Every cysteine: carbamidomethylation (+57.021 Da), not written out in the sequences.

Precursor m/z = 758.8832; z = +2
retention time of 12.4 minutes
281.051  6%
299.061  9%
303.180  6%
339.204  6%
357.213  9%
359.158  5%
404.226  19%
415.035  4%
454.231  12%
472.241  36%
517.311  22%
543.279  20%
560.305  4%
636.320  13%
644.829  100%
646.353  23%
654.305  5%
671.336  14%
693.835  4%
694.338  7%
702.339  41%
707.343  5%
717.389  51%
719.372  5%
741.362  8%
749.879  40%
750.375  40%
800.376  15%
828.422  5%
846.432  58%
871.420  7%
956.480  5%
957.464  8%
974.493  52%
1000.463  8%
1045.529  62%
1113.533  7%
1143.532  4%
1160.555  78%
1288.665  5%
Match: LDKDAQEAELTQR - secure
Chemical formula: C62H105N19O25 | Calculated monoisotopic mass: 1515.7529 Da | Share of listed intensity explained: 94% | Source protein: Adventurous-gliding motility protein Z (aglZ, Q1D823) | Organism: Myxococcus xanthus | Measured neutral mass: 1515.752 Da
Identified fragments:
281.051  6% (unknown)
299.061  9% (unknown)
303.180  6% (y(2))
339.204  6% (b(3)-H2O)
357.213  9% (b(3))
359.158  5% (internal DKD)
404.226  19% (y(3))
415.035  4% (unknown)
454.231  12% (b(4)-H2O)
472.241  36% (b(4))
517.311  22% (y(4))
543.279  20% (b(5))
560.305  4% (unknown)
636.320  13% (y(11)-NH3(2+))
644.829  100% (y(11)(2+))
646.353  23% (y(5))
654.305  5% (b(6)-NH3)
671.336  14% (b(6))
693.835  4% (y(12)-NH3(2+))
694.338  7% (y(12)-NH3(2+)+i)
702.339  41% (y(12)(2+))
707.343  5% (unknown)
717.389  51% (y(6))
719.372  5% (unknown)
741.362  8% (unknown)
749.879  40% (precursor-H2O(2+))
750.375  40% (precursor-NH3(2+))
800.376  15% (b(7))
828.422  5% (y(7)-H2O)
846.432  58% (y(7))
871.420  7% (b(8))
956.480  5% (y(8)-H2O)
957.464  8% (y(8)-NH3)
974.493  52% (y(8))
1000.463  8% (b(9))
1045.529  62% (y(9))
1113.533  7% (b(10))
1143.532  4% (y(10)-NH3)
1160.555  78% (y(10))
1288.665  5% (unknown)

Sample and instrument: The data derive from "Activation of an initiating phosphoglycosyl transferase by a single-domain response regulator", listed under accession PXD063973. Taxon: Myxococcus xanthus DK 1622. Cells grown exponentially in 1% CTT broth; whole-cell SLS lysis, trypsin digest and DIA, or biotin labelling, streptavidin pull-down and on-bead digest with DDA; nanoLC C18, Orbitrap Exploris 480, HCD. Recorded for this sample: strain: DK1622 background; material: cells. Proteins were digested with trypsin. Fragmentation by HCD; spectra measured on Orbitrap Exploris 480.